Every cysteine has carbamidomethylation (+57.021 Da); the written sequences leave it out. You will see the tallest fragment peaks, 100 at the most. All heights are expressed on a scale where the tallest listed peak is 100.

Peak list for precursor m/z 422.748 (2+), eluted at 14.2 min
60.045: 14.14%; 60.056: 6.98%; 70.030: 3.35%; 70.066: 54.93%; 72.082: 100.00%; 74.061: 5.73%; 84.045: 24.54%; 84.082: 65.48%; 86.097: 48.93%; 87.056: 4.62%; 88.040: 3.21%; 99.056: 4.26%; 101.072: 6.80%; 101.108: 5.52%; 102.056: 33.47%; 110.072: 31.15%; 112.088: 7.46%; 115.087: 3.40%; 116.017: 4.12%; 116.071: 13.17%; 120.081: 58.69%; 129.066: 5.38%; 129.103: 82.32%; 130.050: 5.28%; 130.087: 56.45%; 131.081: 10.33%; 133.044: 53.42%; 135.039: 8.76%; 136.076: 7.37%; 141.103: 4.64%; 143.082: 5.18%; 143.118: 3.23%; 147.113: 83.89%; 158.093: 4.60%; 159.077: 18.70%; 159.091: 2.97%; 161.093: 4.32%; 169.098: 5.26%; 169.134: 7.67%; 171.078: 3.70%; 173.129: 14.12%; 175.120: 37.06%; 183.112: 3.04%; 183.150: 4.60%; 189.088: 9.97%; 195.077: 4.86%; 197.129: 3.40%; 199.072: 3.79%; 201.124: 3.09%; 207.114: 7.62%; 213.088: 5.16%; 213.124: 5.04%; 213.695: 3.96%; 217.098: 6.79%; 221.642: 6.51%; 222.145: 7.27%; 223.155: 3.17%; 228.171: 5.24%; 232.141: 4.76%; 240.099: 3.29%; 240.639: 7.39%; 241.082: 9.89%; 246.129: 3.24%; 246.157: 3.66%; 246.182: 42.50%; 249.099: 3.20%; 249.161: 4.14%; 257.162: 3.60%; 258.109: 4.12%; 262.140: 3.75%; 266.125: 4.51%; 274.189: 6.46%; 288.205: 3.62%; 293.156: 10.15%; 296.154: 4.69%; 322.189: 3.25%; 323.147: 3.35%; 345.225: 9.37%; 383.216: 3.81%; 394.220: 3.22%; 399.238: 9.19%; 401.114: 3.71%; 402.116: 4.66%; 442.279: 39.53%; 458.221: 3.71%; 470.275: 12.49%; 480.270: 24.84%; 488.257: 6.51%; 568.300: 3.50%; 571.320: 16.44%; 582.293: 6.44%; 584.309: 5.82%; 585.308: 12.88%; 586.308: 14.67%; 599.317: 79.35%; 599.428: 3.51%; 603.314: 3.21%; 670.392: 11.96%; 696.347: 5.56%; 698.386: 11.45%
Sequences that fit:
- RLEAEVK (65%)
Observed mass: 843.481 Da
Assignments: 147.113 y1, 246.182 y2, 399.238 b3, 470.275 b4, 599.317 b5, 698.386 b6, 129.103 y1-H2O, 130.087 y1-NH3, 228.171 y2-H2O, 582.293 b5-NH3, 442.279 a4, 571.320 a5, 670.392 a6, 72.082 imm. V, 84.045 imm. E-H2O, 84.082 imm. K-NH3, 86.097 imm. L/I, 101.108 imm. K, 102.056 imm. E, 112.088 imm. R-NH3

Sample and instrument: Sample from Homo sapiens. Proteins were proteolysed with trypsin. Which fragmentation method? HCD.